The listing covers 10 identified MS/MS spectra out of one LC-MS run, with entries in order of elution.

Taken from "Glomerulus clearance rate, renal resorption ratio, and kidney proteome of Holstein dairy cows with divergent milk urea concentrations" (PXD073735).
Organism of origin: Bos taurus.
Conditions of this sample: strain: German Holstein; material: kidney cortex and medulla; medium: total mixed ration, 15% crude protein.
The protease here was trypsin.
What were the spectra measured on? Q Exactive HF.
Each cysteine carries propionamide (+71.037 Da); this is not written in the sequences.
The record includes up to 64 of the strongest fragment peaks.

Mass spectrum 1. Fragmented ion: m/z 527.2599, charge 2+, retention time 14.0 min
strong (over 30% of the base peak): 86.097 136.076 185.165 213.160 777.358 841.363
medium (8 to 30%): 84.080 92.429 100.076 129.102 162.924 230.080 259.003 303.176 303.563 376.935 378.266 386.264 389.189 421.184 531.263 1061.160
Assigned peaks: L/I immonium 86.097; Y immonium 136.076; a2+ 185.165; b2+ 213.160; y2+ 303.176; y6++ 421.184; y4+ 531.263; y6+ 841.363
Candidate sequences:
* VIYM[Oxidation]NNQR, 0.90
Modifications: oxidation on M4
Organism: Bos taurus

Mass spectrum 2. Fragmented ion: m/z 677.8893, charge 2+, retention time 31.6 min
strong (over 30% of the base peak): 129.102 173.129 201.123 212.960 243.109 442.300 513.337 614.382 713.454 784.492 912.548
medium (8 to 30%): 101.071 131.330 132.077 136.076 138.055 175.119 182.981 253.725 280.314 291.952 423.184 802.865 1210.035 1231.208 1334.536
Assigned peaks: Q immonium 101.071; y1-H2O+ 129.102; a2+ 173.129; b2+ 201.123; internal NQ 243.109; y4+ 442.300; y5+ 513.337; y6+ 614.382; y7+ 713.454; y8+ 784.492; y9+ 912.548
Candidate sequences:
* TVNQQAVTAPVVK, 0.99
Modifications: none
Organism: Bos taurus

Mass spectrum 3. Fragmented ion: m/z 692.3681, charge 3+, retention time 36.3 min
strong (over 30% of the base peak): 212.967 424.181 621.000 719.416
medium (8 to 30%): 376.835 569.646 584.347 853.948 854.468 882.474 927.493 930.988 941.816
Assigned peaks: internal PGPGD 424.181; y5+ 584.347; y19+++ 621.000; y14++ 719.416; y17++ 853.948; y18++ 882.474; y19++ 930.988
Candidate sequences:
* [Acetyl]-ATPGPGDPVDAKSGKAPLAQR, 0.90
Modifications: acetylation on the N-terminus
Organism: Bos taurus

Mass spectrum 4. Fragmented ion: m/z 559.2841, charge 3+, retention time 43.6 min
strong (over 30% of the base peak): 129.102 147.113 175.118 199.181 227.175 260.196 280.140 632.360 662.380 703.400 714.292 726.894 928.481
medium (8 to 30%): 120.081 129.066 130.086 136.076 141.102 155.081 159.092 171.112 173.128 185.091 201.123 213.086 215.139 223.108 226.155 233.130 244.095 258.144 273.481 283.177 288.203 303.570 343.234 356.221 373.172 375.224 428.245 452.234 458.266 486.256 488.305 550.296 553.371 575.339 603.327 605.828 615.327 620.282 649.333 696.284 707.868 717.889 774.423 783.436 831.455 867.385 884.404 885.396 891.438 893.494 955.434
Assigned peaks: y1-H2O+ 129.102; y1-NH3+ 130.086; y1+ 147.113; b2-H2O+ 213.086; internal GSL 258.144; y2+ 260.196; internal EDK 373.172; y3+ 375.224; internal DKEL 486.256; y4+ 488.305; y5+ 575.339; y6+ 632.360; y7+ 703.400; b6-H2O+ 714.292; y9+ 831.455; b8-H2O+ 884.404; b9-H2O+ 955.434
Candidate sequences:
* ETEDKELGAAGSLDIK, 0.99
Modifications: none
Organism: Bos taurus

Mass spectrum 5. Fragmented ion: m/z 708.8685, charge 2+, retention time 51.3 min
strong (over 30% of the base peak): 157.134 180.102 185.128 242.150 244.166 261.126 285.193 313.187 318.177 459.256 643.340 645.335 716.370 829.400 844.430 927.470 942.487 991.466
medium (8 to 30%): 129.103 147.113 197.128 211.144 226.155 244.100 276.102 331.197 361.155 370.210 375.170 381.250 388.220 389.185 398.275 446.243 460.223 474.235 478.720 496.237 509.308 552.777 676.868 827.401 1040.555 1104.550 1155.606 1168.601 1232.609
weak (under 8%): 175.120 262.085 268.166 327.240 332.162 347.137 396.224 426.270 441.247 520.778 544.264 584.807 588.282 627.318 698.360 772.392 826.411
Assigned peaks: y1-H2O+ 129.103; y1+ 147.113; a2+ 157.134; b2+ 185.128; y2-H2O+ 226.155; b3+ 242.150; y2+ 244.166; internal LM[Oxidation] 261.126; internal M[Oxidation]Q 276.102; a4+ 285.193; b4+ 313.187; y3+ 331.197; internal ALM[Oxidation] 332.162; internal M[Oxidation]QA 347.137; y4-H2O+ 370.210; y4+ 388.220; internal LM[Oxidation]Q 389.185; a5+ 398.275; b5+ 426.270; y5-H2O+ 441.247; y5+ 459.256; internal ALM[Oxidation]Q 460.223; y9++ 496.237; b6-CH4SO+ 509.308; y10-CH4SO++ 520.778; y10-NH3++ 544.264; y10++ 552.777; y6+ 645.335; p-CH4SO++ 676.868; y7-H2O+ 698.360; y7+ 716.370; y8-NH3+ 827.401; y8+ 844.430; y9-CH4SO+ 927.470; y9+ 991.466; y10-CH4SO+ 1040.555; y10+ 1104.550; y12+ 1232.609
Candidate sequences:
* ALGALM[Oxidation]QAWAGSPK, 0.99
Modifications: oxidation on M6
Organism: Bos taurus

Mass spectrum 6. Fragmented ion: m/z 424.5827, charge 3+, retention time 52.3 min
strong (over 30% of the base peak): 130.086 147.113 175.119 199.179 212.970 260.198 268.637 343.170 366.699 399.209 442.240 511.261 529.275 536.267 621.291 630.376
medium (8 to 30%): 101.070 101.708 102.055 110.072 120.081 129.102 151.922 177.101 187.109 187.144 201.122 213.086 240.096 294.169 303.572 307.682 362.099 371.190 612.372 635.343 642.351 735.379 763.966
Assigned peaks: Q immonium 101.070; E immonium 102.055; y1-H2O+ 129.102; y1-NH3+ 130.086; y1+ 147.113; y3++ 187.144; y2+ 260.198; b3+ 343.170; internal LEQ 371.190; b4+ 442.240; b5-H2O+ 511.261; b5+ 529.275; y5-H2O+ 612.372; y5+ 630.376; b6+ 642.351
Candidate sequences:
* ARDVSLEQLLK, 0.99
Modifications: none
Organism: Bos taurus

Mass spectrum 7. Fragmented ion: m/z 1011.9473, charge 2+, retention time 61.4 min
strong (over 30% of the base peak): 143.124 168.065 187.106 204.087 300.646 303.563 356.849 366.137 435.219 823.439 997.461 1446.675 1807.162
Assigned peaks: b2+ 187.106; y4+ 435.219; y7+ 823.439; y8+ 997.461; y12+ 1446.675
Candidate sequences:
* SVTDCTSNFCLFQSNSK, 0.90
Modifications: only the fixed ones
Organism: Bos taurus

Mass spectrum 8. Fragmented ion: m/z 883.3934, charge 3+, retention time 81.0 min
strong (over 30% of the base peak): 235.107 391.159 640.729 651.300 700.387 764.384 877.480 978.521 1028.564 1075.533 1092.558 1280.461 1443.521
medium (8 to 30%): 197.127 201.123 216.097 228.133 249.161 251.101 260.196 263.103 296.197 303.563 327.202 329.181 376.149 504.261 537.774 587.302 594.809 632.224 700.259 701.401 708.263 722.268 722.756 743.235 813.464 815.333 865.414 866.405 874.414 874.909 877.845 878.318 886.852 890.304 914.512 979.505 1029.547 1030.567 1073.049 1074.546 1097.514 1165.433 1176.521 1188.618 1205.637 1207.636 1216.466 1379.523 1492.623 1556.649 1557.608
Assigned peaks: internal NT 216.097; internal IN 228.133; a2+ 235.107; y2+ 260.196; b2+ 263.103; internal INT 329.181; b3+ 391.159; y4+ 504.261; y9-H2O++ 537.774; y5-CH4SO+ 587.302; y10-NH3++ 594.809; b11-NH3++ 632.224; b11++ 640.729; y5+ 651.300; y6-CH4SO+ 700.387; b12++ 722.268; y6+ 764.384; y7-CH4SO+ 813.464; y7+ 877.480; b15-NH3++ 877.845; y8-CH4SO+ 914.512; y8+ 978.521; y9-CH4SO+ 1028.564; y9-H2O+ 1074.546; y9-NH3+ 1075.533; y9+ 1092.558; b10+ 1165.433; y10-NH3+ 1188.618; y10+ 1205.637; b11-CH4SO+ 1216.466; b11+ 1280.461; b12-CH4SO+ 1379.523; b12+ 1443.521
Candidate sequences:
* DFQFGHM[Oxidation]DGNDYINTLLM[Oxidation]DELK, 0.99
Modifications: oxidation on M7 and oxidation on M18
Organism: Bos taurus

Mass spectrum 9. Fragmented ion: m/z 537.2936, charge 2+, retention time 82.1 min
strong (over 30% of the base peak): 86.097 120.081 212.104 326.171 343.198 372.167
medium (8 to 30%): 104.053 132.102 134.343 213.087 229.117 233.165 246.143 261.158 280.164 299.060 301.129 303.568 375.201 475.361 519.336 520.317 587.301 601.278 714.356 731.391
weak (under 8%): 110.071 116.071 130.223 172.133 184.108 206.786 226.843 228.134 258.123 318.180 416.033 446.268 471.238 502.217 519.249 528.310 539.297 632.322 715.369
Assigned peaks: L/I immonium 86.097; F immonium 120.081; y1+ 132.102; internal PN-CO 184.108; internal PN 212.104; y2-H2O+ 228.134; y2-NH3+ 229.117; a2+ 233.165; y2+ 246.143; internal WA 258.123; b2+ 261.158; internal NW 301.129; y3-NH3+ 326.171; y3+ 343.198; internal NWA 372.167; b3+ 375.201; b5+ 632.322; b6-NH3+ 714.356; b6+ 731.391
Candidate sequences:
* FLNWAVPNL, 0.99
Modifications: none
Organism: Bos taurus

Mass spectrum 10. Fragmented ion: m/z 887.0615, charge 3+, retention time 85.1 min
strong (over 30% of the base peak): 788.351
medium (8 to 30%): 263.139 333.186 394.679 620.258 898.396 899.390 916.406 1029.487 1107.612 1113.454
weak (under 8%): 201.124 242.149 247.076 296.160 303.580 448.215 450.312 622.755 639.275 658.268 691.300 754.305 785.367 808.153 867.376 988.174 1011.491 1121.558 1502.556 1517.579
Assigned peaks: internal LQ 242.149; y3+ 333.186; y8++ 394.679; y4+ 448.215; y6+ 620.258; b6+ 639.275; y7+ 691.300; b7+ 754.305; y8+ 788.351; b8+ 867.376; y9-H2O+ 898.396; y9-NH3+ 899.390; y9+ 916.406; y10-H2O+ 1011.491; y10+ 1029.487; b10+ 1113.454; b14+ 1517.579
Candidate sequences:
* M[Oxidation]FSSGIDLMDMASDLLQPAGDDSAR, 0.99
Modifications: oxidation on M1
Organism: Bos taurus